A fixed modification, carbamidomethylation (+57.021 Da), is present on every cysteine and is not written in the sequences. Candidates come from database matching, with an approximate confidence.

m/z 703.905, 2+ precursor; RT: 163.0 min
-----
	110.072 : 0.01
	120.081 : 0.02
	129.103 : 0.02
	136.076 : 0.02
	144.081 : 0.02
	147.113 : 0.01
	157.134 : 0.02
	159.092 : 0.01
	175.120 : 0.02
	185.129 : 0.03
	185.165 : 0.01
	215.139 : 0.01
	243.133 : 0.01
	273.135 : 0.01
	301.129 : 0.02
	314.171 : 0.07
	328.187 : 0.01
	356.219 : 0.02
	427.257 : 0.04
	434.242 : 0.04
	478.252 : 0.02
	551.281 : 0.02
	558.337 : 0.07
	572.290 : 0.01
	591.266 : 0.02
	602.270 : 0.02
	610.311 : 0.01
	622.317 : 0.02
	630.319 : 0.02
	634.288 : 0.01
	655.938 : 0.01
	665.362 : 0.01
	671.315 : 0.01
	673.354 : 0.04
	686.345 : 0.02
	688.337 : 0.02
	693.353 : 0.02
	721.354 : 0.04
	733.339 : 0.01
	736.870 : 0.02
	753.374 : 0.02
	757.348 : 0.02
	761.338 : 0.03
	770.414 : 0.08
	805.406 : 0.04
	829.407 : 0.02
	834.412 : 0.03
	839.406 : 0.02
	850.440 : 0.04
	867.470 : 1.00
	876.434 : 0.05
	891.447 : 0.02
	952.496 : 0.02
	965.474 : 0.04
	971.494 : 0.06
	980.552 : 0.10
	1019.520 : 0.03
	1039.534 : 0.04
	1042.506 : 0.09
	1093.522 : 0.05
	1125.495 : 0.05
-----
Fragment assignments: a2 = 157.134 | y1 = 175.120 | b2 = 185.129 | int LE-CO = 215.139 | int LE = 243.133 | b3 = 314.171 | int LEL = 356.219 | b4 = 427.257 | y8²⁺ = 434.242 | int PPDIQ = 551.281 | y5 = 558.337 | int PPDIQA = 622.317 | y7 = 770.414 | y8-NH3 = 850.440 | y8 = 867.470 | y9 = 980.552
Best candidate: ALELLPPDIQAAR - 99%
PTMs: none | Explained intensity: 59% | Species: Toxoplasma gondii | Order taken from the database: A1-L2, P7-D8, I9-A12

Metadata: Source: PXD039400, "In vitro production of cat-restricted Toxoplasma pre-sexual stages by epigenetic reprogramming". The study's record names Homo sapiens and Toxoplasma gondii RH. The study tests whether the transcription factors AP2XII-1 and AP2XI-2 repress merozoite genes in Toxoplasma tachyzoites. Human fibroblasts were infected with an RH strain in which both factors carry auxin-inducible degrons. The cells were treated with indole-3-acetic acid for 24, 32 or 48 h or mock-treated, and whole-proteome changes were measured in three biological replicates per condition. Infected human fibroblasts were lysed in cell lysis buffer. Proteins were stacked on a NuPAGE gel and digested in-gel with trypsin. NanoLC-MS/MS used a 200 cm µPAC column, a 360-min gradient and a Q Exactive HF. Experimental condition: strain: RH AP2XII-1 mAID / AP2XI-2 mAID; material: infected human foreskin fibroblast cells; genotype: AP2XII-1 and AP2XI-2 conditional double knockdown (auxin-inducible degron); treatment: indole-3-acetic acid (AP2 depletion); time: 48 h; medium: DMEM with 10% fetal bovine serum. The protein sample was treated with trypsin for digestion. Run on Q Exactive HF.